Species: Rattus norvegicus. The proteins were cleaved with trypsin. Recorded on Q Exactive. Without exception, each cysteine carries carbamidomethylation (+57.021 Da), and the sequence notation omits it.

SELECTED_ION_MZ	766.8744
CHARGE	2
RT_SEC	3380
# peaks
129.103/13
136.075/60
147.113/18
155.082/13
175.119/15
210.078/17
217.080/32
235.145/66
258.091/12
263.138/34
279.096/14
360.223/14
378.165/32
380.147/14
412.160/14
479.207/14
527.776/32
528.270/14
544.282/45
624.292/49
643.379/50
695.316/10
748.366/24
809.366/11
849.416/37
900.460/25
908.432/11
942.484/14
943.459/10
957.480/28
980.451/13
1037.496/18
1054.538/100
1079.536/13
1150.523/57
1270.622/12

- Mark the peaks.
  y1 (147.113), y3 (360.223), y6 (643.379), y8 (900.460), y9 (957.480), y10 (1054.538), y10^2+ (527.776), y12 (1270.622), b2 (263.138), b3 (378.165), b4 (479.207), y1-H2O (129.103), y10-NH3 (1037.496), a2 (235.145), internal PG (155.082), internal DT (217.080), internal PC (258.091), internal YD (279.096), internal YDT (380.147), Imm-Y (136.075)

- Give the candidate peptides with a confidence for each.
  {"VYDTPGPCPSVNVK": 0.99}

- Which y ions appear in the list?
  y1, y3, y6, y8, y9, y10 and y12.

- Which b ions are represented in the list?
  b2, b3 and b4.

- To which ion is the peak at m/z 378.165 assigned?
  Peak m/z 378.165 -> b3: the first 3 residues (VYD), charge 1+.